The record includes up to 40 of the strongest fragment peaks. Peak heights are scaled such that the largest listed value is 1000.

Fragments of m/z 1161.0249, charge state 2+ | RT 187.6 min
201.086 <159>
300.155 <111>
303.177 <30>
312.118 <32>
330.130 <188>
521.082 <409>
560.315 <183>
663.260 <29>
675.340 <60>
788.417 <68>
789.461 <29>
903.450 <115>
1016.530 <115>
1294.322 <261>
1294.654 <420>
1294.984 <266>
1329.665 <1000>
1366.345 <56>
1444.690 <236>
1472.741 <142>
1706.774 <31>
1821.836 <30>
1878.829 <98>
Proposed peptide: EAELGDDFDPSELDLDSAVQR (0.99)
Modified residues: none | Calculated monoisotopic mass: 2320.0343 Da | Intensity explained: 60% | Bond coverage: 13 of 20 | Protein match: Phosphoribosylformylglycinamidine synthase (purL, Q88P16) | Taxon: Pseudomonas putida | Measured neutral mass: 2320.035 Da | Order not fixed by the main ion series: E1-A2, D7-F8, P10-E12, S17-V19, Q20-R21
Peaks accounted for: 303.177 = y2, 560.315 = y5, 675.340 = y6, 788.417 = y7, 903.450 = y8, 1016.530 = y9, 1329.665 = y12, 1444.690 = y13, 1706.774 = y15, 1821.836 = y16, 1878.829 = y17, 201.086 = b2, 330.130 = b3, 312.118 = b3-H2O, 300.155 = int(ELG)

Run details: The analysed material came from Pseudomonas putida KT2440. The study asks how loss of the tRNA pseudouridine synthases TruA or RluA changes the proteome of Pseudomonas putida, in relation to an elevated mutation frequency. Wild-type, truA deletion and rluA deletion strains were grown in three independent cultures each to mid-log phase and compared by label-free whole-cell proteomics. Experimental condition: strain: PaW85 (KT2440 isogenic); material: whole cells; genotype: wild type; medium: M9 glucose + casamino acids; time: mid-log phase. Digestion of the proteins employed trypsin. Instrument = LTQ Orbitrap XL.